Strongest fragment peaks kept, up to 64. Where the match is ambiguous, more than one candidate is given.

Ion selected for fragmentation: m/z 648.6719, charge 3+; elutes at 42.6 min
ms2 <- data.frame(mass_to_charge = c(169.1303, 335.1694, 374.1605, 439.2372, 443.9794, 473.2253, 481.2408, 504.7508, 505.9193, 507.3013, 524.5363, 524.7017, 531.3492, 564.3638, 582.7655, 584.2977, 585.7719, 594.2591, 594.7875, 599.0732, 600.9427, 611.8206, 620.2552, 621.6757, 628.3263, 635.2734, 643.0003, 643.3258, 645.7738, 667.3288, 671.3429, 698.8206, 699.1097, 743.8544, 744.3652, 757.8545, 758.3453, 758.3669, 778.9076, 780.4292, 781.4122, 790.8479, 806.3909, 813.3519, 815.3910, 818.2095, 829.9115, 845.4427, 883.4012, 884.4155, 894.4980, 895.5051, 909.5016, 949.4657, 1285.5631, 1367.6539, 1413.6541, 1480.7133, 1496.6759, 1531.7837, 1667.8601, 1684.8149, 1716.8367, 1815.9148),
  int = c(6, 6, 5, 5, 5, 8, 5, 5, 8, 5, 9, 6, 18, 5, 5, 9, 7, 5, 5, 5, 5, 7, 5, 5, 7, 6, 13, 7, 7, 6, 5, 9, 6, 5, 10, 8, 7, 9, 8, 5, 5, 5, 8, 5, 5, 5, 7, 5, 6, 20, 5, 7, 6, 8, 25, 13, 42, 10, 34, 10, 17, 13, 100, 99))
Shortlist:
1) KVC[Carbamidomethyl]GRPPVTDGMDTLGLK (99%)
Elemental formula: C82H142N24O26S2; Calculated mass: 1942.9969 Da; Mass error: -1.5 ppm; Intensity explained: 48%; Bonds covered: 9 of 17; Neutral mass: 1942.994 Da; Order not shown by the fragments: G4-V8, D10-G11, M12-D13, L15-G16, L17-K18
Peak annotations: 374.16 is C[Carbamidomethyl]GR internal; 439.24 is b8-NH3^2+; 473.23 is VC[Carbamidomethyl]GR internal; 531.35 is y5; 584.30 is b11^2+; 643.00 is parent-NH3^3+; 698.82 is b13-NH3^2+; 757.85 is b14^2+; 778.91 is y15^2+; 894.50 is b8; 949.47 is y9; 1413.65 is b13; 1684.81 is b16; 1716.84 is y16; 1815.91 is y17

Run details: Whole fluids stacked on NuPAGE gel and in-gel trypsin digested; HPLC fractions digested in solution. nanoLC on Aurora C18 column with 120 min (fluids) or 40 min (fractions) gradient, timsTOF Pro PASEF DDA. The digesting enzyme was trypsin. Instrument = timsTOF Pro.